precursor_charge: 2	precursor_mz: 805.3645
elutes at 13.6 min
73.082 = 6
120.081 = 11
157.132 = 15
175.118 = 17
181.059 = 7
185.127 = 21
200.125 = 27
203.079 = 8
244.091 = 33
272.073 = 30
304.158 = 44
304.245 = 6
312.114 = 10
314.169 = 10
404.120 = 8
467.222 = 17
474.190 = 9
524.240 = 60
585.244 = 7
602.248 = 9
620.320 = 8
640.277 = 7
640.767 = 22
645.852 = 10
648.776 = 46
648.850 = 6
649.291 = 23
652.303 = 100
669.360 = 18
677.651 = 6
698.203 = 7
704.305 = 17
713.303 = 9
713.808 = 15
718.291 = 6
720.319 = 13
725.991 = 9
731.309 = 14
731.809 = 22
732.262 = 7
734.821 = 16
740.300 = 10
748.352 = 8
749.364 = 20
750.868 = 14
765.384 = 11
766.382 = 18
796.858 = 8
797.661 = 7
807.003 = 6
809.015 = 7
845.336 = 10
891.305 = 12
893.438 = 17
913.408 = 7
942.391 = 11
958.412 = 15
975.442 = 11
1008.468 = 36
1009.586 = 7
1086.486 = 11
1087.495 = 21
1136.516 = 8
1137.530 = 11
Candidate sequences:
* LAEC[Carbamidomethyl]QDQLQGYER (prob. 99%)
PTMs: carbamidomethylation on C4
Molecular formula: C66H104N20O25S
Theoretical neutral mass: 1608.7202 Da
Mass error: -3.6 ppm
Taxon: Equus caballus
Observed mass: 1608.714 Da
Residues the ladder does not order: L1-A2
Annotated peaks:
73.082 = 6 none
120.081 = 11 none
157.132 = 15 a2
175.118 = 17 y1
181.059 = 7 none
185.127 = 21 b2
200.125 = 27 none
203.079 = 8 none
244.091 = 33 internal QD
272.073 = 30 none
304.158 = 44 y2
304.245 = 6 none
312.114 = 10 none
314.169 = 10 b3
404.120 = 8 internal C[Carbamidomethyl]QD
467.222 = 17 y3
474.190 = 9 b4
524.240 = 60 y4
585.244 = 7 b5-NH3
602.248 = 9 b5
620.320 = 8 none
640.277 = 7 y10-NH3^2
640.767 = 22 none
645.852 = 10 none
648.776 = 46 y10^2
648.850 = 6 none
649.291 = 23 none
652.303 = 100 y5
669.360 = 18 none
677.651 = 6 none
698.203 = 7 none
704.305 = 17 y11-H2O^2
713.303 = 9 y11^2
713.808 = 15 y11^2 isotope
718.291 = 6 none
720.319 = 13 none
725.991 = 9 none
731.309 = 14 none
731.809 = 22 none
732.262 = 7 none
734.821 = 16 none
740.300 = 10 y12-NH3^2
748.352 = 8 y6-NH3
749.364 = 20 none
750.868 = 14 none
765.384 = 11 y6
766.382 = 18 none
796.858 = 8 precursor-NH3^2
797.661 = 7 none
807.003 = 6 none
809.015 = 7 none
845.336 = 10 b7
891.305 = 12 none
893.438 = 17 y7
913.408 = 7 none
942.391 = 11 none
958.412 = 15 b8
975.442 = 11 none
1008.468 = 36 y8
1009.586 = 7 none
1086.486 = 11 b9
1087.495 = 21 none
1136.516 = 8 y9
1137.530 = 11 none

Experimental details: This one is from Equus caballus. Sample details: material: spermatozoa; method: reversed-phase UHPLC, positive ESI, Q-TOF, auto MS/MS, label-free. Digested with trypsin. Fragmentation method: CID.